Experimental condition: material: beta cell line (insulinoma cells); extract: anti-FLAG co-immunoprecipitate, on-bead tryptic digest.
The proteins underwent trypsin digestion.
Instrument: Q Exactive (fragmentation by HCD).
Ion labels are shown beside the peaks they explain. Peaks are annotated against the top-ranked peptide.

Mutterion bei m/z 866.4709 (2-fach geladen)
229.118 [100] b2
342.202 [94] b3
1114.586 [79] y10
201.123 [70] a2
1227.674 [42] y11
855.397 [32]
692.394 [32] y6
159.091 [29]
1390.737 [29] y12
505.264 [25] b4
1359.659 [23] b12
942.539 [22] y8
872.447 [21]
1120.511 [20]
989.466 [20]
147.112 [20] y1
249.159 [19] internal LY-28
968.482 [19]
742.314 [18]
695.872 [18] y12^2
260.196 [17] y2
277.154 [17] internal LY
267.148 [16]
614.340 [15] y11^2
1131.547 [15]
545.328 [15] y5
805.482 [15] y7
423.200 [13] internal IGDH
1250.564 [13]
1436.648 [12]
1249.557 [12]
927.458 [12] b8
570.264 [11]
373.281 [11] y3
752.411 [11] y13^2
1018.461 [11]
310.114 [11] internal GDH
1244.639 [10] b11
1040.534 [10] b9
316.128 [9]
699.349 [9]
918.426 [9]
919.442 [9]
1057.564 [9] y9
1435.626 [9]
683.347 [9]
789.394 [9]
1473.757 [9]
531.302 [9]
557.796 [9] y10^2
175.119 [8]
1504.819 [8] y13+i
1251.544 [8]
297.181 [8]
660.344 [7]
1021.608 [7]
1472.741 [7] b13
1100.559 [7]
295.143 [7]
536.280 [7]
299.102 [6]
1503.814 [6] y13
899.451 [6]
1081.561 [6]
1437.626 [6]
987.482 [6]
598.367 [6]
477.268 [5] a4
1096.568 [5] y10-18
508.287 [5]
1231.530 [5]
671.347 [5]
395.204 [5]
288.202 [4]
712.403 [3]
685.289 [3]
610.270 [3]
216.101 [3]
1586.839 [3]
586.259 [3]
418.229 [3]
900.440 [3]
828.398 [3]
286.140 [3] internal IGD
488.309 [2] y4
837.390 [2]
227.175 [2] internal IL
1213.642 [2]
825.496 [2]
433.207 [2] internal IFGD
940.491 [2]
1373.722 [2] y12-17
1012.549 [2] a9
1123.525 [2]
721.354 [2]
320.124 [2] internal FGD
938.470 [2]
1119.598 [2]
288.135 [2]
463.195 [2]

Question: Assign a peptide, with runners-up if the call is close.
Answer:
1. DILYIGDHIFGDILK | firm
Apparently also in the isolation window: FFWEMAEEEGWIR (2+, m/z 865.39): y1 175.119, y2 288.202, b2 295.143, y4 531.302, y5 660.344, y7 918.426, y8 989.466, y9 1120.511, y10 1249.557, y11 1435.626